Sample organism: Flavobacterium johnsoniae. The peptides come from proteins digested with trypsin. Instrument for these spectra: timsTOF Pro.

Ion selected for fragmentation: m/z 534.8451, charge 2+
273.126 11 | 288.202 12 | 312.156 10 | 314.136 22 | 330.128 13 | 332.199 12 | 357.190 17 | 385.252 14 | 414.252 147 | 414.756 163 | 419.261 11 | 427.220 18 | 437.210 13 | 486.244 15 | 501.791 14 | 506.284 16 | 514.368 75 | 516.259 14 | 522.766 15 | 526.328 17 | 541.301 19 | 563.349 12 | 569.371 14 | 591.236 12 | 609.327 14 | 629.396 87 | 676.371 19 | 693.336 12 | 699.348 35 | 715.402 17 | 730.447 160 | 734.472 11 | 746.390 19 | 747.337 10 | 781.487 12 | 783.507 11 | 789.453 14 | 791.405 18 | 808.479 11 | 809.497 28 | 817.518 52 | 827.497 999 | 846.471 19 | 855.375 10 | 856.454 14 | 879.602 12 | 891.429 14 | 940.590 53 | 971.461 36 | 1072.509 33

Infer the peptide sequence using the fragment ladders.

The 2+ precursor at m/z 534.8451 corresponds to a neutral mass of 1067.676 Da.

y series, read from the C-terminus, starting from water plus a proton (19.018):
y2 288.202: +269.184 = maybe L/I + R; order not shown
y4 514.368: +226.166 = tentatively L/I + L/I
y5 629.396: +115.028 = D
y6 730.447: +101.051 = T
y7 827.497: +97.050 = P
y8 940.590: +113.093 = L/I
Delta (MH+ - last y): 128.09 = K

So far the sequence reads KLPTD[226.166 Da][269.184 Da], with masses in place of the unread parts. Leu and Ile weigh the same, so both are written L.

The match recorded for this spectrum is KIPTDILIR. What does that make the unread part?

Gap 226.166 -> IL (226.168)
Gap 269.184 -> IR (269.185)
Whole peptide: calculated 1067.670 Da, measured 1067.676.

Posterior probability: 0.99
Marked peaks:
m/z 827.50: y7
m/z 730.45: y6
m/z 414.25: y7²⁺
m/z 629.40: y5
m/z 514.37: y4
m/z 940.59: y8
m/z 809.50: y7-H2O
m/z 314.14: PTD internal
m/z 427.22: IPTD internal
m/z 526.33: prec-NH3²⁺
m/z 288.20: y2
m/z 781.49: b7